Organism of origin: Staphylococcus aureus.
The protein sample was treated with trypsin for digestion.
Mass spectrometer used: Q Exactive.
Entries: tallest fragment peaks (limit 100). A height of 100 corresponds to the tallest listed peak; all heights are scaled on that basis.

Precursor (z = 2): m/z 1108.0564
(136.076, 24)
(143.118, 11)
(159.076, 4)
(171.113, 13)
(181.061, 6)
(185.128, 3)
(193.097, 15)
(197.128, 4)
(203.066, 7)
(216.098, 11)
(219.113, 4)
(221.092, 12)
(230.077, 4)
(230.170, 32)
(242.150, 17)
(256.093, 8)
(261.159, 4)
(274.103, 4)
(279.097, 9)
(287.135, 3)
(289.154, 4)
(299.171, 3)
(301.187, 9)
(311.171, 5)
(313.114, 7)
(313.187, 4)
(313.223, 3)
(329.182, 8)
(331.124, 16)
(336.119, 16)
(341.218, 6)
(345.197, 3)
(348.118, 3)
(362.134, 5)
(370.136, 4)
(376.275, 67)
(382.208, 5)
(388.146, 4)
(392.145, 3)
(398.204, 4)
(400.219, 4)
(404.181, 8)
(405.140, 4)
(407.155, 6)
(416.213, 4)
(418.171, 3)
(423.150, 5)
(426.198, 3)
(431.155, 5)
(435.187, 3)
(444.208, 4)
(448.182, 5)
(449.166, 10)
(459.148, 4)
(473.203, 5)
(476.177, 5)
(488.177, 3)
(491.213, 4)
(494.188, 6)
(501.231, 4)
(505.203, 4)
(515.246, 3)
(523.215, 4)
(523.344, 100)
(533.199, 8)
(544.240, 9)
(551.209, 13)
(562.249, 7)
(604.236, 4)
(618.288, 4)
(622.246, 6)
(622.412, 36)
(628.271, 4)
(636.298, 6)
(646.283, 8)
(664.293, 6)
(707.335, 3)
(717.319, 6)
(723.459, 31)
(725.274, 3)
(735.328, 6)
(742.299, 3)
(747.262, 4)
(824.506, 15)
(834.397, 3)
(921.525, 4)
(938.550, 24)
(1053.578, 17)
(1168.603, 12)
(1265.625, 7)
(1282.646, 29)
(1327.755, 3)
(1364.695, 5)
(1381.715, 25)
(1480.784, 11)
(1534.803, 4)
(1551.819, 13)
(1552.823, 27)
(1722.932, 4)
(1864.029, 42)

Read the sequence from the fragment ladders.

The precursor at m/z 1108.0564 with charge 2+ has a neutral mass of 2214.098 Da.

y series | from C-terminus | start H2O + H+ (19.018):
y1 376.275: +357.257 = K(+229.16)
y2 523.344: +147.069 = F
y3 622.412: +99.068 = V
y4 723.459: +101.047 = T
y5 824.506: +101.047 = T
y6 938.550: +114.044 = N
y7 1053.578: +115.028 = D
y8 1168.603: +115.025 = D
y9 1282.646: +114.043 = N
y10 1381.715: +99.069 = V
y11 1480.784: +99.069 = V
y12 1551.819: +71.035 = A
Spacing between the final y ion and MH+: 663.29 = a stretch that the mass alone does not identify

b ladder as read from the N-terminus, with a proton (1.007) as the base:
b2 221.092: +220.085 = maybe G + Y; order not shown
b3 336.119: +115.027 = D
b4 423.150: +87.031 = S
b5 494.188: +71.038 = A
b6 551.209: +57.021 = G
b7 664.293: +113.084 = L/I
b8 735.328: +71.035 = A
b9 834.397: +99.069 = V

Sequence with mass gaps: <gap 220.085>DSAGLAVVNDDNTTVFK[+229.1629]. I and L are not distinguished.

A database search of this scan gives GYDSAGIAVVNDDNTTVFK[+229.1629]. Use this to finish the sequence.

220.085 = GY (calculated 220.085)
Whole peptide: calculated 2214.101 Da, measured 2214.098.

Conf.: 0.99
Assigned peaks: [(523.344, "y2"), (376.275, "y1"), (622.412, "y3"), (230.170, "intact tag"), (723.459, "y4"), (1282.646, "y9"), (1381.715, "y10"), (136.076, "immonium Y"), (938.550, "y6"), (242.150, "internal AGI"), (1053.578, "y7"), (331.124, "internal DNT"), (336.119, "b3"), (193.097, "a2"), (824.506, "y5"), (551.209, "b6"), (1551.819, "y12"), (171.113, "internal GI"), (1168.603, "y8"), (221.092, "b2"), (216.098, "internal NT"), (143.118, "internal GI-28"), (1480.784, "y11"), (279.097, "internal YD"), (533.199, "b6-18"), (646.283, "b7-18"), (256.093, "internal DSA-18"), (329.182, "internal SAGI"), (313.114, "internal DNT-18"), (1265.625, "y9-17"), (203.066, "internal DS"), (664.293, "b7"), (636.298, "a7"), (341.218, "internal GIAV"), (494.188, "b5"), (717.319, "b8-18"), (735.328, "b8"), (1364.695, "y10-17"), (476.177, "b5-18"), (423.150, "b4"), (313.187, "internal VVN"), (159.076, "internal SA"), (459.148, "internal NDDN"), (274.103, "internal DSA"), (416.213, "internal NTTV"), (921.525, "y6-17"), (1534.803, "y12-17"), (405.140, "b4-18"), (523.215, "a6"), (230.077, "internal ND"), (707.335, "a8"), (185.128, "internal IA"), (834.397, "b9")]